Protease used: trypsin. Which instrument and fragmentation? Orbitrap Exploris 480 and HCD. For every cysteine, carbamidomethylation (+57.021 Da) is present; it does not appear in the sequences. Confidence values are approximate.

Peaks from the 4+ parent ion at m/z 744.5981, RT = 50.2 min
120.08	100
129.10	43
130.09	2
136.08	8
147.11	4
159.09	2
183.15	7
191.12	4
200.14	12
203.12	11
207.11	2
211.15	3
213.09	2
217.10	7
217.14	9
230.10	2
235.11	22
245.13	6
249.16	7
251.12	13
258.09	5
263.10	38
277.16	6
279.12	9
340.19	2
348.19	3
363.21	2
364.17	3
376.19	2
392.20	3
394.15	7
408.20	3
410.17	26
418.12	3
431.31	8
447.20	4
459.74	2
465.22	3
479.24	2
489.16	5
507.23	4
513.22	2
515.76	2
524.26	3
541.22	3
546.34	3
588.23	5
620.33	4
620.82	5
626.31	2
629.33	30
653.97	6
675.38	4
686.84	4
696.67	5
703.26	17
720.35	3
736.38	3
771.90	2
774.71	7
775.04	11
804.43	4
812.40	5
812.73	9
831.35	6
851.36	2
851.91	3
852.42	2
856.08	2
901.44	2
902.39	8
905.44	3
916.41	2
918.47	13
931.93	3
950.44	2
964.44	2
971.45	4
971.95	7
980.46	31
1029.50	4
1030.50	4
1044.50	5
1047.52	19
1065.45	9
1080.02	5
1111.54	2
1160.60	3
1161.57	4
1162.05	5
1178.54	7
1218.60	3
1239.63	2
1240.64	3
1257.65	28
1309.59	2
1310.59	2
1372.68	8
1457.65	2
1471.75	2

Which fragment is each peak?
147.11,y1 +K
431.31,y3 +RK
546.34,y4 +D
675.38,y5 +E
804.43,y6 +E
918.47,y7 +N
459.74,y7++
1047.52,y8 +E
524.26,y8++
1160.60,y9 +I
1257.65,y10 +P
629.33,y10++
1372.68,y11 +D
686.84,y11++
1471.75,y12 +V
736.38,y12++
771.90,y13++ +A
851.91,y14++ +C
931.93,y15++ +C
980.46,y16++ +P
653.97,y16+++
1044.50,y17++ +K
696.67,y17+++
1080.02,y18++ +A
720.35,y18+++
774.71,y19+++ +Y
812.40,y20+++ +L
856.08,y21+++ +M
263.10,b2 +FD
410.17,b3 +F
541.22,b4 +M
129.10,y1-H2O
130.09,y1-NH3
901.44,y7-NH3
1029.50,y8-H2O
1239.63,y10-H2O
1240.64,y10-NH3
620.33,y10-H2O++
620.82,y10-NH3++
971.45,y16-H2O++
971.95,y16-NH3++
235.11,a2
513.22,a4
183.15,internal-PI-CO
200.14,internal-AK
211.15,internal-PI
213.09,internal-DP
217.14,internal-ML-CO
230.10,internal-PC-CO
245.13,internal-ML
249.16,internal-LY-CO
251.12,internal-FM-CO
258.09,internal-PC
277.16,internal-LY
279.12,internal-FM
340.19,internal-PIE
348.19,internal-LYA
363.21,internal-YAK
392.20,internal-FML
394.15,internal-DFM
408.20,internal-MLY
418.12,internal-PCC
479.24,internal-MLYA
489.16,internal-PCCA
507.23,internal-DFML
588.23,internal-PCCAV
703.26,internal-PCCAVD
120.08,imm(F)
136.08,imm(Y)
775.04,y19+++ M+1
812.73,y20+++ M+1
1030.50,y8-H2O M+1

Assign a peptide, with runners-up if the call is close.
* FDFMLYAKPCCAVDPIENEEDRKK (99%)

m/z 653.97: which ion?
m/z 653.97 represents y16+++, namely the last 16 residues (PCCAVDPIENEEDRKK), charge 3+.

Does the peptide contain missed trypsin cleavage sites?
Count: 2. Location: after R22 and K23.